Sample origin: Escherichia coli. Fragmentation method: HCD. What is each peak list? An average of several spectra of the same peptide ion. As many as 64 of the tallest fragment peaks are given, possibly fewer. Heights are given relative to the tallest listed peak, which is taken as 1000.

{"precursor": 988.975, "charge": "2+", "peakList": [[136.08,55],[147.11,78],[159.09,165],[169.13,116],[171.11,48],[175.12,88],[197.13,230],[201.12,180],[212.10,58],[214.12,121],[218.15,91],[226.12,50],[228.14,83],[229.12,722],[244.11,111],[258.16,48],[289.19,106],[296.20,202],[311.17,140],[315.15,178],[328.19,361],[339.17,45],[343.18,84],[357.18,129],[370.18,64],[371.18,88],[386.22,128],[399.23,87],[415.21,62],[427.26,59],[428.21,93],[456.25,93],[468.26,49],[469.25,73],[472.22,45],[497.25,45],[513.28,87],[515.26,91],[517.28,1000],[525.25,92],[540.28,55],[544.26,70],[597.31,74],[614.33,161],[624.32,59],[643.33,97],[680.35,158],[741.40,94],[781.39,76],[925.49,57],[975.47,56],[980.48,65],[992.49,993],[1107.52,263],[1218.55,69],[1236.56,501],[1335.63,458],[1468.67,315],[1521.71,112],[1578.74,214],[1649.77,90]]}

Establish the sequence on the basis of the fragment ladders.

The precursor sits at m/z 988.975 with charge 2+, so the neutral mass is 1975.935 Da.

y series from the C-terminal end, starting value H2O + H+ (19.018):
y1 147.11: +128.09 = K
y2 218.15: +71.04 = A
y3 289.19: +71.04 = A
y5 517.28: +228.09 = possibly M + P, or N + N
y6 680.35: +163.07 = Y
y7 781.39: +101.04 = T
y9 992.49: +211.10 = possibly N + P
y10 1107.52: +115.03 = D
y11 1236.56: +129.04 = E
y12 1335.63: +99.07 = V
y13 1521.71: +186.08 = W
y14 1578.74: +57.03 = G
y15 1649.77: +71.03 = A
From the end of the y ladder to the whole peptide (MH+): 327.17 = unidentified residues

b series, read from the N-terminus, starting from a proton (1.007):
b2 229.12: +228.11 = possibly D + L/I, or E + V, or M + P
b3 328.19: +99.07 = V
b4 399.23: +71.04 = A
b5 456.25: +57.02 = G
b7 741.40: +285.15 = possibly E + R, or V + W

From these steps alone: <gap 228.11>VAGWVED<gap 211.10>TY<gap 228.09>AAK.

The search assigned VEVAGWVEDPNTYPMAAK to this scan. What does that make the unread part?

Gap 228.11 -> VE (228.111)
Gap 211.10 -> PN (211.096)
Gap 228.09 -> PM (228.093)
The whole peptide comes to 1975.935 Da, against 1975.935 measured.

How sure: secure
Labelled peaks: 136.08 Imm-Y | 147.11 y1 | 159.09 Imm-W | 171.11 internal VA | 201.12 a2 | 212.10 internal PN | 218.15 y2 | 228.14 internal VAG | 229.12 b2 | 244.11 internal GW | 289.19 y3 | 315.15 internal AGW | 328.19 b3 | 343.18 internal GWV | 357.18 internal EVAG | 371.18 internal PMAA | 399.23 b4 | 456.25 b5 | 472.22 internal GWVE | 517.28 y5 | 624.32 b6-18 | 680.35 y6 | 741.40 b7 | 781.39 y7 | 975.47 y9-17 | 992.49 y9 | 1107.52 y10 | 1218.55 y11-18 | 1236.56 y11 | 1335.63 y12 | 1521.71 y13 | 1578.74 y14 | 1649.77 y15